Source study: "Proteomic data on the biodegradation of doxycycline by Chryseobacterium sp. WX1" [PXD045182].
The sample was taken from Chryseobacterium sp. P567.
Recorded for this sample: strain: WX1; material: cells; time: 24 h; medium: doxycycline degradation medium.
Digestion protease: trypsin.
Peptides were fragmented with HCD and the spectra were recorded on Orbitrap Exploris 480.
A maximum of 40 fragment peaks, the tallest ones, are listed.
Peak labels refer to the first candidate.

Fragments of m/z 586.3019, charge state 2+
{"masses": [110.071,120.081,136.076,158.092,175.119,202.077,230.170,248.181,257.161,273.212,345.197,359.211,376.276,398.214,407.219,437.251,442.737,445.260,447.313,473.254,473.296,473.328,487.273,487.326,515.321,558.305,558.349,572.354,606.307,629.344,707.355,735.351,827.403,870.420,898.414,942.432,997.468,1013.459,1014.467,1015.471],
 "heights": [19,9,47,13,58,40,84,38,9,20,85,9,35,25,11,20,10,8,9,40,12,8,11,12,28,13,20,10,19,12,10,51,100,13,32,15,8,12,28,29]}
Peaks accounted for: 827.403: y_6, 345.197: b_1, 230.170: whole tag, 175.119: y_1, 735.351: b_4, 136.076: imm. Y, 898.414: b_5, 437.251: y_3, 606.307: b_3, 870.420: a_5, 158.092: y_1-NH3, 707.355: a_4, 120.081: imm. F, 257.161: y_2-NH3
Leading candidate: (+229.16)-N(+0.98)FNEYVR (98%)
PTMs: a TMT 6/10/11-plex tag on the N-terminus and deamidation on N1 | Chemical formula: C50[13C]4H79N12[15N]O16 | Error: +1.7 ppm | Explained intensity: 53% | Bonds covered: 5 of 6 | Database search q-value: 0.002 | Measured neutral mass: 1170.589 Da | Stretches of unproven order: F2-N3